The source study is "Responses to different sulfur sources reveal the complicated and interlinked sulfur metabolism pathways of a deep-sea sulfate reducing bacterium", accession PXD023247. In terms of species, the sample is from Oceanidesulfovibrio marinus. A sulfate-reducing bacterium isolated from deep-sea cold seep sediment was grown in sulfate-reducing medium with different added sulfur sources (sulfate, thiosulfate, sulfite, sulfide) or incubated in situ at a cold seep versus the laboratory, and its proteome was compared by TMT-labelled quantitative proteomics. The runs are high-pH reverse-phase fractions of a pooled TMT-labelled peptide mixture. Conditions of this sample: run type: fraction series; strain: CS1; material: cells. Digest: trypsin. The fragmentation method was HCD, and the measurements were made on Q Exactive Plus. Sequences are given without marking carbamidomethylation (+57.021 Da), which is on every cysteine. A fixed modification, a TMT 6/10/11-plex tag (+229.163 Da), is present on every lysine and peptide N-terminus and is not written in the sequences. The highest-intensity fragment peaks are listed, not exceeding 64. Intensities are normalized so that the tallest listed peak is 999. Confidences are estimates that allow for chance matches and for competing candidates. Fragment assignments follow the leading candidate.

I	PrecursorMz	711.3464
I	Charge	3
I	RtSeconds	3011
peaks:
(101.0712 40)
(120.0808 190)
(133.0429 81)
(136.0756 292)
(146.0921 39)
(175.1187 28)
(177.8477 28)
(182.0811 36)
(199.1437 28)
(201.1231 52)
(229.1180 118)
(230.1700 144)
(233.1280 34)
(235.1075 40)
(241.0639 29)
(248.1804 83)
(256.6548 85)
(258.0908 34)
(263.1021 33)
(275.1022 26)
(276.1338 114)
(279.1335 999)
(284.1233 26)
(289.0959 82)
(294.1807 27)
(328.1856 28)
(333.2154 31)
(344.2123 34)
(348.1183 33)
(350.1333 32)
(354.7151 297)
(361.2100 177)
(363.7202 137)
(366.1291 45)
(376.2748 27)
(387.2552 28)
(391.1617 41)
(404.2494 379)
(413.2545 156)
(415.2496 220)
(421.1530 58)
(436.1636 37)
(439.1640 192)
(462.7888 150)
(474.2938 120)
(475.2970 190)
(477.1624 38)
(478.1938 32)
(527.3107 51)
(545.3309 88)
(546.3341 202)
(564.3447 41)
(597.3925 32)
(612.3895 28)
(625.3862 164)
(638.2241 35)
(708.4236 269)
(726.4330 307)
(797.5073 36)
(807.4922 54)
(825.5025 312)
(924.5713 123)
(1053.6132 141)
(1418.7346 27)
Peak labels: 182.0811 -> y1 +Y, 279.1335 -> y2 +P, 439.1640 -> y3 +C, 344.2123 -> b1 +N, 415.2496 -> b2 +A, 625.3862 -> b4 +PI, 726.4330 -> b5 +T, 825.5025 -> b6 +V, 924.5713 -> b7 +V, 1053.6132 -> b8 +E, 1418.7346 -> b11 +YSD, 421.1530 -> y3-H2O, 708.4236 -> b5-H2O, 807.4922 -> b6-H2O, 387.2552 -> a2, 597.3925 -> a4, 797.5073 -> a6, 199.1437 -> int. VV, 201.1231 -> int. TV, 229.1180 -> int. VE, 235.1075 -> int. DF-CO, 258.0908 -> int. CP, 263.1021 -> int. DF, 276.1338 -> int. FQ, 289.0959 -> int. QC, 328.1856 -> int. VVE, 348.1183 -> int. YSD-H2O, 350.1333 -> int. SDF, 366.1291 -> int. YSD, 391.1617 -> int. DFQ, 436.1636 -> int. FQC, 478.1938 -> int. SDFQ, 101.0712 -> imm(Q), 120.0808 -> imm(F), 133.0429 -> imm(C(cam)), 136.0756 -> imm(Y), 230.1700 -> cleaved tag
What it could be:
  NAPITVVEYSDFQCPY (99%)
Chemical formula: C94[13C]4H143N20[15N]O30S | Cleavages seen: 11 of 15 | Precursor neutral mass: 2131.017 Da | Termini: one end was not made by the enzyme